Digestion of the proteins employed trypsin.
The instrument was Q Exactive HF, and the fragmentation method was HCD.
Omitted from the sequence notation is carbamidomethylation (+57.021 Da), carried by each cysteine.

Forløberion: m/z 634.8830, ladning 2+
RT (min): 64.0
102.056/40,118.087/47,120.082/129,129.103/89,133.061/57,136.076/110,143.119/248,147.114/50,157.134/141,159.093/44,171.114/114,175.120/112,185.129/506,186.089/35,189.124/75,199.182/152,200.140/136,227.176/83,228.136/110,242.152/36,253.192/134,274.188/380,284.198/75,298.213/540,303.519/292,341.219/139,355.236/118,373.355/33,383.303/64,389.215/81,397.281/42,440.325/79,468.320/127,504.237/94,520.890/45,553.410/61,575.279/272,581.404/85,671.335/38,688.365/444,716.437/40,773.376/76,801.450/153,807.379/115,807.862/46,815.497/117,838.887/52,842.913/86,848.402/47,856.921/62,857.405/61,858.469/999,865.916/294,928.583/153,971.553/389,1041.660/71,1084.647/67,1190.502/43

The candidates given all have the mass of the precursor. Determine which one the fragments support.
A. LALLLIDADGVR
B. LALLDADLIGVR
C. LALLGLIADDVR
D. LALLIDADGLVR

C; LALLGLIADDVR. Compare the matched b and y ions: 7 for A, 7 for B, 13 for C and 7 for D.

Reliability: 99%
Interpreted peaks:
m/z 143.119: internal LG-CO
m/z 157.134: a2
m/z 171.114: internal LG
m/z 175.120: y1
m/z 185.129: b2
m/z 199.182: internal LL-CO
m/z 227.176: internal LL
m/z 274.188: y2
m/z 284.198: internal LLG
m/z 298.213: b3
m/z 355.236: internal ALLG
m/z 389.215: y3
m/z 397.281: internal LLGL
m/z 440.325: a5
m/z 468.320: b5
m/z 553.410: a6
m/z 575.279: y5
m/z 581.404: b6
m/z 671.335: y6-NH3
m/z 688.365: y6
m/z 801.450: y7
m/z 858.469: y8
m/z 971.553: y9
m/z 1084.647: y10